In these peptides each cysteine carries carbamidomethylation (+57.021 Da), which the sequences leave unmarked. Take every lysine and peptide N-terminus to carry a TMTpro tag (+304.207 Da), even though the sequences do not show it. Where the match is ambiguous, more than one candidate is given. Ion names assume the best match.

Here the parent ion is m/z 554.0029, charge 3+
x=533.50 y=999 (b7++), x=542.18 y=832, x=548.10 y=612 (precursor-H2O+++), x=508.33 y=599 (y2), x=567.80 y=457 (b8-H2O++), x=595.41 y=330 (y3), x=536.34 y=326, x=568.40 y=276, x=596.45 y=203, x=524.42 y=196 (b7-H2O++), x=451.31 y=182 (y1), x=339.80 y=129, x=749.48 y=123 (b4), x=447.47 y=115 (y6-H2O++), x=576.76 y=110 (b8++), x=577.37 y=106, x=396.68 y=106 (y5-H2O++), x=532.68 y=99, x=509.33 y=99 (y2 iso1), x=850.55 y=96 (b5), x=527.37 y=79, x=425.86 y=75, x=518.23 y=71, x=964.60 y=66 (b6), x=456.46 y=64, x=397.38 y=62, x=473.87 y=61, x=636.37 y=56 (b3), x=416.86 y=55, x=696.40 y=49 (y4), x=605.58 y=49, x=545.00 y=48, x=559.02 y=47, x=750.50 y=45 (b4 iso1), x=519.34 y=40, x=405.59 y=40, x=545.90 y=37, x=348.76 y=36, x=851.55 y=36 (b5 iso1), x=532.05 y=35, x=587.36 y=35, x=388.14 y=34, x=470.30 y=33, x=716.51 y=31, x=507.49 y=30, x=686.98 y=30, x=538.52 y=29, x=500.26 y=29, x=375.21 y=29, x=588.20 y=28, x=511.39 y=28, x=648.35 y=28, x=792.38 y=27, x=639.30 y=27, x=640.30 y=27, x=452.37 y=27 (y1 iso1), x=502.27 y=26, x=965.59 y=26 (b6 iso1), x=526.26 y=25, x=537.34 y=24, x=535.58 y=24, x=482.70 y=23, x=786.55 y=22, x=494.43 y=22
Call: LAFLTNTSGK 0.99
Molecular formula: C63[13C]14H128N14[15N]4O21
Calculated mass: 1658.9853 Da
Bonds covered: 7 of 9
Observed mass: 1658.987 Da
Order not shown by the fragments: L1-F3

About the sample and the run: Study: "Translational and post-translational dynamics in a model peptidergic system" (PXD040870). Sample source (organism): Rattus norvegicus. Sample conditions: strain: Sprague Dawley; material: supraoptic nucleus (neuronal cell bodies); group: treatments mixed within TMT plex: control and 48 h water deprivation; fraction: 12. Proteolysis: trypsin. Spectra were acquired by CID fragmentation; the instrument was Orbitrap Fusion Lumos. MS2 resolution: low (0.5 m/z tolerance).